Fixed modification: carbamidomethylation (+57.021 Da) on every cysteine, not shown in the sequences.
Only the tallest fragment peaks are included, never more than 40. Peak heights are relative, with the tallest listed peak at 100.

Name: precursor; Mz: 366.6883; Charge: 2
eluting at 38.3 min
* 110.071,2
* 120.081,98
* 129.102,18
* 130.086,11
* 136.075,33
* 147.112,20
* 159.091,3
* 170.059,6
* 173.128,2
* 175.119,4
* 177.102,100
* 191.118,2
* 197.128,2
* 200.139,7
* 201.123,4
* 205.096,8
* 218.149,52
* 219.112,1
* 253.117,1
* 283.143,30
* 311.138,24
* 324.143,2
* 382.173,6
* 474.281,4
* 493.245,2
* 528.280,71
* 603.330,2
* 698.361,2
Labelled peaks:
y1	147.112
y2	218.149
y4	528.280
b2	205.096
y1-H2O	129.102
y1-NH3	130.086
y2-H2O	200.139
y2-NH3	201.123
a2	177.102
int. FA-CO	191.118
int. FA	219.112
int. FY-CO	283.143
int. FY	311.138
int. YFA	382.173
imm. F	120.081
imm. Y	136.075
Candidate: GFYFAK
How sure: moderate, 70%
Competing matches: nothing close
Precursor neutral mass: 731.362 Da

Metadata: This sample is of Homo sapiens origin. Protease: trypsin. How were the ions fragmented? By HCD.